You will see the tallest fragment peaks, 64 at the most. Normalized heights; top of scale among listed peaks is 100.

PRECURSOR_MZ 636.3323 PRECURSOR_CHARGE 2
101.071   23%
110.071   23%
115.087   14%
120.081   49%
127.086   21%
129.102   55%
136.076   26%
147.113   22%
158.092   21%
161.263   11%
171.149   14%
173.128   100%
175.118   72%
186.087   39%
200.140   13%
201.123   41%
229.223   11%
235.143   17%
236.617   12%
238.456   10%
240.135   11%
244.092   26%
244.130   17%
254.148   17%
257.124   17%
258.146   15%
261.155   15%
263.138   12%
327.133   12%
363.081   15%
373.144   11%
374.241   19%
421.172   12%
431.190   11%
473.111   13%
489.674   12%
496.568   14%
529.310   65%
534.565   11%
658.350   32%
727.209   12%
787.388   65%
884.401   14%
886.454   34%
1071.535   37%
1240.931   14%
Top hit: SLGQVEEPTGVR
ID confidence: very strong
Chemical formula: C53H90N16O20 | Calculated mass: 1270.6517 Da | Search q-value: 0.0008 | Neutral mass: 1270.650 Da | Stretches of unproven order: S1-L2, P8-V11
Identified fragments: 175.12 = y1; 529.31 = y5; 658.35 = y6; 787.39 = y7; 886.45 = y8; 1071.54 = y10; 201.12 = b2; 258.15 = b3; 158.09 = y1-NH3; 240.14 = b3-H2O; 173.13 = a2; 186.09 = internal-GQ; 101.07 = Imm-Q

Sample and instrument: Taxonomy: Arabidopsis thaliana. Conditions of this sample: treatment: bait: anti-FLAG immunoprecipitation; extract: anti-FLAG immunoprecipitate. Protein digestion was performed with trypsin. MS2 spectra: HCD, acquired on Q Exactive.